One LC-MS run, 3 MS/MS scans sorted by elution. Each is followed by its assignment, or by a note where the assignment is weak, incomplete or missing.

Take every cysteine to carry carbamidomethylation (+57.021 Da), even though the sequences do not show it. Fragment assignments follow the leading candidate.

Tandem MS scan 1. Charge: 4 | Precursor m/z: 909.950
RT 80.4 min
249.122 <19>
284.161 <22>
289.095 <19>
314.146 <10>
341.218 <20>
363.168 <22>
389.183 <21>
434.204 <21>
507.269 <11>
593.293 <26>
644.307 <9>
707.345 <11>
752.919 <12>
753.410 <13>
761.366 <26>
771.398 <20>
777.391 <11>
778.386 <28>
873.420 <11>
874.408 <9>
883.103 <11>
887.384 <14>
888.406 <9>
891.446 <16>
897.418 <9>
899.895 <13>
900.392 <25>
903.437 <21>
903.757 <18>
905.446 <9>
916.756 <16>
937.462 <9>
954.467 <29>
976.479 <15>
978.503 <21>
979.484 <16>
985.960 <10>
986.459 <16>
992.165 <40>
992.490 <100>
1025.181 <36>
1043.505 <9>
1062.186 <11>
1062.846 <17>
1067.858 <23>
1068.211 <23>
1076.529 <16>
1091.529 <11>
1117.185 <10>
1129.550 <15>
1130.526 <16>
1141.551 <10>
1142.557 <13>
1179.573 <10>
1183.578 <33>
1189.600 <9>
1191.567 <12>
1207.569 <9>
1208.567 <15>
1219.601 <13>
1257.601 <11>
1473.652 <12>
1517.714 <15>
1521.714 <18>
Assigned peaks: b2 249.122; int(NAQ) 314.146; int(QVI) 341.218; b3 363.168; b4 434.204; b6-NH3 644.307; y13^2 761.366; y25^3 916.756; y8 937.462; y26^3 954.467; b27^3 979.484; y18^2 985.960; y18^2 M+1 986.459; y27^3 992.165; y28^3 1025.181; y29^3 1067.858; y30^3 1091.529; y31^3 1129.550; y22^2 1183.578; y13 1521.714
Ranking:
  TFNAQVIIMNHPGQIGAGYTPVLDCHTAHIACK as its M+2 isotope: moderate
  TFNAQVIIMN(deam)HPGQIGAGYTPVLDCHTAHIACK as its M+1 isotope: very weak
A deamidated peptide is hard to tell from a heavier isotope of the unmodified one.

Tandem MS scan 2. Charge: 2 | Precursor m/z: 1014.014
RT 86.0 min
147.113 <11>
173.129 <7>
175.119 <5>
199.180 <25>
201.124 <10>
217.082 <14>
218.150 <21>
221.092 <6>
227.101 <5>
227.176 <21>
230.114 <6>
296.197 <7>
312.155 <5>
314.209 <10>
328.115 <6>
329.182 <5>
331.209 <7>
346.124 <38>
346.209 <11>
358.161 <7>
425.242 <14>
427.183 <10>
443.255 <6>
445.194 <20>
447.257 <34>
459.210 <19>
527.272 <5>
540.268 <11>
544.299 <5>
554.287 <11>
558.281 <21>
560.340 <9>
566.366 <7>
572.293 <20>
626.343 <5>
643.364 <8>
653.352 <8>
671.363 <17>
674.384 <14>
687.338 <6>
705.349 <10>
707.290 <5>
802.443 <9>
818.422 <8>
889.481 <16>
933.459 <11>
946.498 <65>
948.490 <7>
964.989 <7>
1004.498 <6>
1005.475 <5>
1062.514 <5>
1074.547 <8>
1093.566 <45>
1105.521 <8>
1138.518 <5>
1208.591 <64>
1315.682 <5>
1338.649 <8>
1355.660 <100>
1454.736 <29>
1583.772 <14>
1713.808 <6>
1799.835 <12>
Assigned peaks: y1 147.113; a2 199.180; y2-NH3 201.124; int(SE) 217.082; y2 218.150; b2 227.176; int(TQ) 230.114; b3-H2O 296.197; b3 314.209; int(SEE-H2O) 328.115; y3-NH3 329.182; int(SEE) 346.124; y3 346.209; int(EEV) 358.161; b4-H2O 425.242; b4 443.255; int(SEEV) 445.194; y4 447.257; int(LSEE) 459.210; a5 544.299; b5-H2O 554.287; y5 560.340; b5 572.293; a6 643.364; b6-H2O 653.352; b6 671.363; y6 674.384; y7 802.443; y8 889.481; b8 933.459; y9 946.498; prec-H2O^2 1004.498; b9-H2O 1062.514; y10 1093.566; y11 1208.591; y12 1355.660; y13 1454.736; y14 1583.772; y16 1799.835
Ranking:
  LLSEEVFDFGSQNLTQAK as its M+1 isotope: very strong
Chemical formula: C90H140N22O31

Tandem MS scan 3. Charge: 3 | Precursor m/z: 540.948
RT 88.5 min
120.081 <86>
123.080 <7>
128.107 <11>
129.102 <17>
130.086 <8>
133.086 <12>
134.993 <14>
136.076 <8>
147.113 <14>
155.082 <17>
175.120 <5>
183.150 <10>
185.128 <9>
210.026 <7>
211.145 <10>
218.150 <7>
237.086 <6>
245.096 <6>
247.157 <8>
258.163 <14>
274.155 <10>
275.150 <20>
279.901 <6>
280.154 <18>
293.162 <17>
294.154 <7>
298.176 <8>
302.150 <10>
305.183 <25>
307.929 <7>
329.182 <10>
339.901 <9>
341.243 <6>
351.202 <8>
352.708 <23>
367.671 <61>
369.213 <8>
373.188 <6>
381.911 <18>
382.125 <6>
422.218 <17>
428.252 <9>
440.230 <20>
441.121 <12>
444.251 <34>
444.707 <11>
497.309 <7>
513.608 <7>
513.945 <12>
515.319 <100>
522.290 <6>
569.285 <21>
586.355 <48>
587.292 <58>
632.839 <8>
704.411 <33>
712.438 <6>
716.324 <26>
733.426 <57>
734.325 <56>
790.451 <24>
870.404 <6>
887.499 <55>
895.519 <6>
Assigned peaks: immonium F 120.081; a1 128.107; y1-H2O 129.102; y1-NH3 130.086; y1 147.113; int(PG) 155.082; int(PL-CO) 183.150; int(PL) 211.145; y2 218.150; int(M(ox)P) 245.096; y5^2 258.163; b2-H2O 275.150; b2 293.162; b4^2 294.154; int(PLS) 298.176; int(PGF) 302.150; y3 305.183; b5^2 367.671; int(APLS) 369.213; int(PGFA) 373.188; b3-H2O 422.218; b3 440.230; y9^2 444.251; b7^2 444.707; y5-H2O 497.309; y5 515.319; b4-H2O 569.285; y6 586.355; b4 587.292; b5-H2O 716.324; y7 733.426; y8 790.451; b7-H2O 870.404; y9 887.499
Ranking:
  (ac)-LHFFM(ox)PGFAPLSAK: moderate

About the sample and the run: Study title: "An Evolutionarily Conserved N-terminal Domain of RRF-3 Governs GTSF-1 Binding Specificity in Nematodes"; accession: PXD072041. Organisms in this study: Caenorhabditis briggsae and Pristionchus pacificus. Conditions of this sample: material: whole animals (gravid adults); genotype: wild type; treatment: IgG control (rabbit IgG); time: adult; extract: immunoprecipitation. Proteolysis was carried out with trypsin. Fragment spectra were generated by HCD and measured on Q Exactive Plus.